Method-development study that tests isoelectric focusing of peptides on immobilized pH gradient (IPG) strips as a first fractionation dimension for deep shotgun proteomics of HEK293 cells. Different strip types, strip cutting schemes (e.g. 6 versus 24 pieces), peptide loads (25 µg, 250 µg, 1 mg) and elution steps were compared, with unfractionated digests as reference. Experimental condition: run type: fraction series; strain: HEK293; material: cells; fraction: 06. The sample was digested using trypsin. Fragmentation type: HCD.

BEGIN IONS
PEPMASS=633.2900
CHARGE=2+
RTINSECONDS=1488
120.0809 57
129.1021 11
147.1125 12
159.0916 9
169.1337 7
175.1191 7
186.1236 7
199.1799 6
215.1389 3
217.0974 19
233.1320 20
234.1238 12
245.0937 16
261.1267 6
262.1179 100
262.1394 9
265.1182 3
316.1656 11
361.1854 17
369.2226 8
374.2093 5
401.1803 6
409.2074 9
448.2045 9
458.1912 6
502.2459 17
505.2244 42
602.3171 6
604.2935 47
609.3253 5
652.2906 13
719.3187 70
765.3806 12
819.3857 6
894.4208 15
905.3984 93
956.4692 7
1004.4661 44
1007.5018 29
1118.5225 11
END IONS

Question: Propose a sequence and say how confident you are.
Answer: FNVWDVGGQ[Deamidated]DK, 0.90

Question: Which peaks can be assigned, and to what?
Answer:
147.1125  y1
262.1394  y2
448.2045  y4
505.2244  y5
604.2935  y6
719.3187  y7
905.3984  y8
262.1179  b2
361.1854  b3
129.1021  y1-H2O
245.0937  b2-NH3
234.1238  a2
401.1803  int. VWD
120.0809  imm(F)
159.0916  imm(W)

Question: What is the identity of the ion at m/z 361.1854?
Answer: Assignment for m/z 361.1854: b3, i.e. the first 3 residues (FNV), charge 1+.

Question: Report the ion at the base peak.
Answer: Peak m/z 262.1179 -> b2: the first 2 residues (FN), charge 1+.

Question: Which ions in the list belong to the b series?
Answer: b2 and b3.